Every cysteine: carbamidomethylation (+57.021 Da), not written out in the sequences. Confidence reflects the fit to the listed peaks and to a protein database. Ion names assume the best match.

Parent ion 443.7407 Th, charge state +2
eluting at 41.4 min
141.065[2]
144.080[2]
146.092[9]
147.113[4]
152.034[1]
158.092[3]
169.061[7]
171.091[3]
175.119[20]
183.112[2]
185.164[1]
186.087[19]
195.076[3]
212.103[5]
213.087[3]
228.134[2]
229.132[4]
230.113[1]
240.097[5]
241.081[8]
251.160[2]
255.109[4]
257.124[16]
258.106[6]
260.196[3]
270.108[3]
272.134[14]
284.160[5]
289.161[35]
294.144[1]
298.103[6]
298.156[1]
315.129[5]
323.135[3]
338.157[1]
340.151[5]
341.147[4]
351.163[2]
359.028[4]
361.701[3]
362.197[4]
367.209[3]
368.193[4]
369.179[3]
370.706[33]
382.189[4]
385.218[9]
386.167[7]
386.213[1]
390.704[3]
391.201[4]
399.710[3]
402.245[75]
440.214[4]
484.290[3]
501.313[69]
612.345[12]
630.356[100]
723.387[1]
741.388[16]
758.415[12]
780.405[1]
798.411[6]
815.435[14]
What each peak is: 630.36 [y5+], 402.25 [y3+], 501.31 [y4+], 289.16 [y2+], 370.71 [y6-H2O++], 175.12 [y1+], 186.09 [GQ internal], 741.39 [y6-NH3+], 257.12 [b3+], 272.13 [y2-NH3+], 815.44 [y7+], 758.42 [y6+], 612.35 [y5-H2O+], 385.22 [y3-NH3+], 386.17 [b4+], 258.11 [QE internal], 798.41 [y7-NH3+], 240.10 [b3-NH3+], 315.13 [GQE internal], 229.13 [a3+], 484.29 [y4-NH3+], 158.09 [y1-NH3+], 399.71 [y7-NH3++], 251.16 [y4++], 228.13 [LN internal], 230.11 [QE-CO internal]
What it could be: {"AGQEVLNR": 0.99}
Modified residues: none
Matched intensity: 79%
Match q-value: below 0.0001
Species: Bdellovibrio bacteriovorus
Order not fixed by the main ion series: none

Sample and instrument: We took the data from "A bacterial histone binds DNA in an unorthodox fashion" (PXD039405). Recorded for this sample: organism: Bdellovibrio bacteriovorus; material: cells; extract: whole cell extract; method: Q Exactive, HCD, 120 min gradient. The sample was digested using trypsin. Fragmentation used: HCD.